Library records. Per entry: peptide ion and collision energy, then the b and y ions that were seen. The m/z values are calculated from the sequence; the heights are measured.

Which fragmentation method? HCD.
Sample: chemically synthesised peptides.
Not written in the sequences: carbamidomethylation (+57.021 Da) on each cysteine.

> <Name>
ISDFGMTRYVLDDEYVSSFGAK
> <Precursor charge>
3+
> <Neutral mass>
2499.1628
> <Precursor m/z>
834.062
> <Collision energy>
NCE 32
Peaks
MZ=147.113 | int=390 | assignment=y1+ / MZ=201.123 | int=420 | assignment=b2+ / MZ=218.150 | int=180 | assignment=y2+ / MZ=275.171 | int=539 | assignment=y3+ / MZ=316.150 | int=260 | assignment=b3+ / MZ=422.240 | int=430 | assignment=y4+ / MZ=509.272 | int=390 | assignment=y5+ / MZ=596.304 | int=999 | assignment=y6+ /
MZ=695.372 | int=659 | assignment=y7+ / MZ=858.436 | int=480 | assignment=y8+ / MZ=908.429 | int=80 | assignment=b8+ / MZ=925.452 | int=90 | assignment=y16++ / MZ=987.478 | int=150 | assignment=y9+ / MZ=990.972 | int=100 | assignment=y17++ / MZ=1019.483 | int=480 | assignment=y18++ / MZ=1071.493 | int=140 | assignment=b9+ /
MZ=1093.017 | int=370 | assignment=y19++ / MZ=1102.505 | int=290 | assignment=y10+ / MZ=1150.531 | int=450 | assignment=y20++ / MZ=1170.561 | int=230 | assignment=b10+ / MZ=1194.047 | int=490 | assignment=y21++ / MZ=1217.532 | int=240 | assignment=y11+ / MZ=1283.645 | int=80 | assignment=b11+ / MZ=1330.616 | int=170 | assignment=y12+ /
MZ=1513.699 | int=90 | assignment=b13+ / MZ=1642.742 | int=80 | assignment=b14+

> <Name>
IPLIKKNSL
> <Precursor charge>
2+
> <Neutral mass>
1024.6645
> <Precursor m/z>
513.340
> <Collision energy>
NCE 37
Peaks
MZ=132.102 | int=40 | assignment=y1+ / MZ=211.144 | int=639 | assignment=b2+ / MZ=219.134 | int=80 | assignment=y2+ / MZ=324.228 | int=160 | assignment=b3+ / MZ=333.177 | int=30 | assignment=y3+ / MZ=351.729 | int=40 | assignment=y6++ / MZ=408.271 | int=140 | assignment=y7++ / MZ=437.312 | int=20 | assignment=b4+ /
MZ=447.792 | int=90 | assignment=b8++ / MZ=456.797 | int=999 | assignment=y8++ / MZ=461.272 | int=350 | assignment=y4+ / MZ=589.367 | int=500 | assignment=y5+ / MZ=702.451 | int=509 | assignment=y6+ / MZ=815.535 | int=300 | assignment=y7+ / MZ=894.577 | int=10 | assignment=b8+ / MZ=912.588 | int=140 | assignment=y8+

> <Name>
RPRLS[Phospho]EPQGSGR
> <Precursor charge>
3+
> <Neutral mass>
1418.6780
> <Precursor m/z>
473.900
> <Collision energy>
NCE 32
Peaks
MZ=175.119 | int=110 | assignment=y1+ / MZ=232.140 | int=30 | assignment=y2+ / MZ=254.161 | int=20 | assignment=b2+ / MZ=262.177 | int=10 | assignment=b4++ / MZ=301.156 | int=410 | assignment=y6++ / MZ=319.172 | int=60 | assignment=y3+ / MZ=376.194 | int=460 | assignment=y4+ / MZ=410.197 | int=50 | assignment=b6++ /
MZ=504.252 | int=170 | assignment=y5+ / MZ=522.753 | int=10 | assignment=b8++ / MZ=601.305 | int=999 | assignment=y6+ / MZ=730.348 | int=50 | assignment=y7+ / MZ=819.387 | int=10 | assignment=b6+

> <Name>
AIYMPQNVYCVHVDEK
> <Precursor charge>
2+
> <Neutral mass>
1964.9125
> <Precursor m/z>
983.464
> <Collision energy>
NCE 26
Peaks
MZ=185.128 | int=110 | assignment=b2+ / MZ=276.155 | int=100 | assignment=y2+ / MZ=348.192 | int=819 | assignment=b3+ / MZ=391.182 | int=100 | assignment=y3+ / MZ=479.232 | int=80 | assignment=b4+ / MZ=490.251 | int=60 | assignment=y4+ / MZ=576.285 | int=10 | assignment=b5+ / MZ=627.310 | int=150 | assignment=y5+ /
MZ=726.378 | int=50 | assignment=y6+ / MZ=744.351 | int=999 | assignment=y12++ / MZ=809.871 | int=320 | assignment=y13++ / MZ=818.387 | int=10 | assignment=b7+ / MZ=886.409 | int=100 | assignment=y7+ / MZ=891.403 | int=150 | assignment=y14++ / MZ=917.455 | int=70 | assignment=b8+ / MZ=947.945 | int=10 | assignment=y15++ /
MZ=1049.472 | int=230 | assignment=y8+ / MZ=1148.541 | int=40 | assignment=y9+ / MZ=1262.583 | int=100 | assignment=y10+ / MZ=1390.642 | int=20 | assignment=y11+ / MZ=1476.676 | int=30 | assignment=b12+ / MZ=1487.695 | int=529 | assignment=y12+ / MZ=1575.745 | int=30 | assignment=b13+ / MZ=1618.735 | int=30 | assignment=y13+

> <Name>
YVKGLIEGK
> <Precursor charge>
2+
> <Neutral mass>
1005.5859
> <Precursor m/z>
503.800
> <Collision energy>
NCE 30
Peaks
MZ=147.113 | int=180 | assignment=y1+ / MZ=204.134 | int=779 | assignment=y2+ / MZ=263.139 | int=30 | assignment=b2+ / MZ=333.177 | int=460 | assignment=y3+ / MZ=391.234 | int=180 | assignment=b3+ / MZ=446.261 | int=320 | assignment=y4+ / MZ=448.255 | int=40 | assignment=b4+ / MZ=559.345 | int=100 | assignment=y5+ /
MZ=561.340 | int=170 | assignment=b5+ / MZ=616.366 | int=999 | assignment=y6+ / MZ=674.424 | int=120 | assignment=b6+ / MZ=803.466 | int=180 | assignment=b7+ / MZ=860.488 | int=90 | assignment=b8+

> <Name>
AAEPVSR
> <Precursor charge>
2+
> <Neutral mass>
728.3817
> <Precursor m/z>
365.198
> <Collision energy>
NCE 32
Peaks
MZ=143.081 | int=380 | assignment=b2+ / MZ=175.119 | int=470 | assignment=y1+ / MZ=229.640 | int=170 | assignment=y4++ / MZ=262.151 | int=310 | assignment=y2+ / MZ=361.219 | int=150 | assignment=y3+ / MZ=458.272 | int=999 | assignment=y4+ / MZ=587.315 | int=210 | assignment=y5+ / MZ=658.352 | int=30 | assignment=y6+

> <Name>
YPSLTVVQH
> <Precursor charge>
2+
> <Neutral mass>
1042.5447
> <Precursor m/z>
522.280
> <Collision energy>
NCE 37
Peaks
MZ=156.077 | int=999 | assignment=y1+ / MZ=261.123 | int=130 | assignment=b2+ / MZ=284.135 | int=170 | assignment=y2+ / MZ=348.155 | int=80 | assignment=b3+ / MZ=383.204 | int=210 | assignment=y3+ / MZ=440.748 | int=110 | assignment=y8++ / MZ=482.272 | int=130 | assignment=y4+ / MZ=562.287 | int=20 | assignment=b5+ /
MZ=583.320 | int=200 | assignment=y5+ / MZ=661.356 | int=10 | assignment=b6+ / MZ=696.404 | int=110 | assignment=y6+ / MZ=783.436 | int=240 | assignment=y7+ / MZ=880.489 | int=30 | assignment=y8+ / MZ=888.483 | int=20 | assignment=b8+

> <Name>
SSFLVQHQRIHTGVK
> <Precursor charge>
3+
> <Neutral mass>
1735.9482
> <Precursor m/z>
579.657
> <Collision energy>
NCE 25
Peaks
MZ=147.113 | int=121 | assignment=y1+ / MZ=175.071 | int=220 | assignment=b2+ / MZ=246.181 | int=33 | assignment=y2+ / MZ=303.203 | int=11 | assignment=y3+ / MZ=322.140 | int=176 | assignment=b3+ / MZ=404.250 | int=33 | assignment=y4+ / MZ=405.751 | int=22 | assignment=y7++ / MZ=435.224 | int=121 | assignment=b4+ /
MZ=469.780 | int=99 | assignment=y8++ / MZ=534.292 | int=33 | assignment=b5+ / MZ=538.310 | int=198 | assignment=y9++ / MZ=541.309 | int=11 | assignment=y5+ / MZ=542.288 | int=11 | assignment=b9++ / MZ=602.339 | int=428 | assignment=y10++ / MZ=651.873 | int=999 | assignment=y11++ / MZ=667.360 | int=22 | assignment=b11++ /
MZ=708.415 | int=900 | assignment=y12++ / MZ=717.884 | int=22 | assignment=b12++ / MZ=746.394 | int=44 | assignment=b13++ / MZ=781.949 | int=768 | assignment=y13++ / MZ=795.929 | int=187 | assignment=b14++ / MZ=799.410 | int=22 | assignment=b7+ / MZ=825.465 | int=99 | assignment=y14++

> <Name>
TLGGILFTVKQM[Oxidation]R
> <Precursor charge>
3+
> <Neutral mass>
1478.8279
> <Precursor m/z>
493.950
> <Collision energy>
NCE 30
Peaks
MZ=175.119 | int=30 | assignment=y1+ / MZ=215.139 | int=230 | assignment=b2+ / MZ=272.160 | int=10 | assignment=b3+ / MZ=322.154 | int=20 | assignment=y2+ / MZ=329.182 | int=10 | assignment=b4+ / MZ=389.716 | int=40 | assignment=y6++ / MZ=450.213 | int=70 | assignment=y3+ / MZ=463.250 | int=130 | assignment=y7++ /
MZ=519.792 | int=190 | assignment=y8++ / MZ=576.334 | int=40 | assignment=y9++ / MZ=578.308 | int=110 | assignment=y4+ / MZ=604.845 | int=80 | assignment=y10++ / MZ=633.355 | int=999 | assignment=y11++ / MZ=677.376 | int=90 | assignment=y5+ / MZ=689.897 | int=60 | assignment=y12++ / MZ=778.424 | int=200 | assignment=y6+ /
MZ=925.492 | int=180 | assignment=y7+ / MZ=1038.576 | int=50 | assignment=y8+

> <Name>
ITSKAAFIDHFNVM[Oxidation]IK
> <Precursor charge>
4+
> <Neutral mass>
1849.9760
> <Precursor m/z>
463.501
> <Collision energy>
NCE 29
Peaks
MZ=147.113 | int=395 | assignment=y1+ / MZ=215.139 | int=314 | assignment=b2+ / MZ=251.155 | int=58 | assignment=b5++ / MZ=260.197 | int=221 | assignment=y2+ / MZ=384.210 | int=35 | assignment=y6++ / MZ=407.232 | int=163 | assignment=y3+ / MZ=452.739 | int=314 | assignment=y7++ / MZ=501.303 | int=58 | assignment=b5+ /
MZ=506.301 | int=58 | assignment=y4+ / MZ=510.253 | int=232 | assignment=y8++ / MZ=517.278 | int=221 | assignment=y13+++ / MZ=546.289 | int=349 | assignment=y14+++ / MZ=566.795 | int=197 | assignment=y9++ / MZ=579.971 | int=999 | assignment=y15+++ / MZ=620.344 | int=337 | assignment=y5+ / MZ=640.329 | int=290 | assignment=y10++ /
MZ=675.847 | int=511 | assignment=y11++ / MZ=711.366 | int=976 | assignment=y12++ / MZ=767.412 | int=395 | assignment=y6+ / MZ=775.413 | int=290 | assignment=y13++ / MZ=818.929 | int=105 | assignment=y14++ / MZ=904.471 | int=128 | assignment=y7+ / MZ=1019.498 | int=128 | assignment=y8+ / MZ=1132.582 | int=46 | assignment=y9+

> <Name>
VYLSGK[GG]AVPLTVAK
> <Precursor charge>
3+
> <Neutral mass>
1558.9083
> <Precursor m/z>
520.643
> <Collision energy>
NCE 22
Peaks
MZ=147.113 | int=10 | assignment=y1+ / MZ=218.150 | int=10 | assignment=y2+ / MZ=263.139 | int=260 | assignment=b2+ / MZ=314.705 | int=340 | assignment=y6++ / MZ=364.239 | int=20 | assignment=y7++ / MZ=376.223 | int=70 | assignment=b3+ / MZ=417.229 | int=60 | assignment=b7++ / MZ=418.266 | int=30 | assignment=y4+ /
MZ=463.255 | int=30 | assignment=b4+ / MZ=466.764 | int=140 | assignment=b8++ / MZ=520.827 | int=110 | assignment=y9++ / MZ=531.350 | int=20 | assignment=y5+ / MZ=549.338 | int=50 | assignment=y10++ / MZ=592.854 | int=120 | assignment=y11++ / MZ=628.403 | int=999 | assignment=y6+ / MZ=649.396 | int=420 | assignment=y12++ /
MZ=727.471 | int=50 | assignment=y7+ / MZ=730.927 | int=110 | assignment=y13++ / MZ=762.414 | int=20 | assignment=b6+ / MZ=798.508 | int=60 | assignment=y8+ / MZ=833.452 | int=140 | assignment=b7+ / MZ=932.520 | int=100 | assignment=b8+

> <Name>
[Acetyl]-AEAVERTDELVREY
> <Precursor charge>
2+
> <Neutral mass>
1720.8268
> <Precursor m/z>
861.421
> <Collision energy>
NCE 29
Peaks
MZ=182.081 | int=40 | assignment=y1+ / MZ=243.098 | int=170 | assignment=b2+ / MZ=311.124 | int=30 | assignment=y2+ / MZ=314.135 | int=450 | assignment=b3+ / MZ=413.203 | int=150 | assignment=b4+ / MZ=467.225 | int=160 | assignment=y3+ / MZ=522.236 | int=20 | assignment=b9++ / MZ=566.293 | int=80 | assignment=y4+ /
MZ=590.801 | int=559 | assignment=y9++ / MZ=655.323 | int=40 | assignment=y10++ / MZ=679.377 | int=330 | assignment=y5+ / MZ=698.347 | int=80 | assignment=b6+ / MZ=706.362 | int=569 | assignment=b12++ / MZ=740.376 | int=999 | assignment=y12++ / MZ=770.884 | int=440 | assignment=b13++ / MZ=799.394 | int=30 | assignment=b7+ /
MZ=808.420 | int=939 | assignment=y6+ / MZ=914.421 | int=949 | assignment=b8+ / MZ=923.447 | int=110 | assignment=y7+ / MZ=1024.495 | int=190 | assignment=y8+ / MZ=1043.464 | int=390 | assignment=b9+ / MZ=1156.548 | int=210 | assignment=b10+ / MZ=1255.616 | int=210 | assignment=b11+